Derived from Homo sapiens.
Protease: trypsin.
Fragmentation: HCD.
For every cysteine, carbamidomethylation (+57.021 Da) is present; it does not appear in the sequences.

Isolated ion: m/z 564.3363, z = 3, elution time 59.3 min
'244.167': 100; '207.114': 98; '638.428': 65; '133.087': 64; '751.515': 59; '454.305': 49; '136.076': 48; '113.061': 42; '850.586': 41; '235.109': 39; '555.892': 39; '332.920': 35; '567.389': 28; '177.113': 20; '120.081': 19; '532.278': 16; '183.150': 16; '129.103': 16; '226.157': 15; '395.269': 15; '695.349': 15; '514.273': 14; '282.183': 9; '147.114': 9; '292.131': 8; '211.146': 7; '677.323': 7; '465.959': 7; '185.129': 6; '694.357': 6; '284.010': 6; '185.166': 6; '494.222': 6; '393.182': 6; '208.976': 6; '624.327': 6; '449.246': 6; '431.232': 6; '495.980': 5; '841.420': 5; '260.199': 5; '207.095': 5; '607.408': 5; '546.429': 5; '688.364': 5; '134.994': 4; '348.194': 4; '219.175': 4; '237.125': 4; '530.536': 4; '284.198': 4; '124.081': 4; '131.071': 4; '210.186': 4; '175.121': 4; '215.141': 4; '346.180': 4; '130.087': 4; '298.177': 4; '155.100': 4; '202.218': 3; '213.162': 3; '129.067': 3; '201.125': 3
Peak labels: 120.081 = Imm-F; 129.103 = y1-H2O; 130.087 = y1-NH3; 136.076 = Imm-Y; 147.114 = y1; 183.150 = LP-CO internal; 185.129 = LA internal; 185.166 = VL-CO internal; 207.114 = a2; 211.146 = LP internal; 213.162 = VL internal; 215.141 = LT internal; 226.157 = y2-H2O; 235.109 = b2; 244.167 = y2; 282.183 = ALP internal; 284.198 = y5^2; 292.131 = YQ internal; 348.194 = b3; 393.182 = TYQ internal; 395.269 = LALP internal; 431.232 = b4-H2O; 449.246 = b4; 454.305 = y4; 532.278 = b5-H2O; 567.389 = y5; 638.428 = y6; 695.349 = b6-H2O; 751.515 = y7; 841.420 = b7; 850.586 = y8
Interpretation: SFLTTYQVLALPIPK
Confidence in the match: firm, 99%
PTMs: none
Molecular formula: C82H131N17O21
Mass error: +9.8 ppm
Matched intensity: 68%
Bond coverage: 10 of 14
Protein match: WD repeat and SOCS box-containing protein 2 (WSB2, Q9NYS7)
Species: Homo sapiens
Precursor neutral mass: 1689.987 Da
Order not fixed by the main ion series: S1-F2, T5-Q7, P12-I13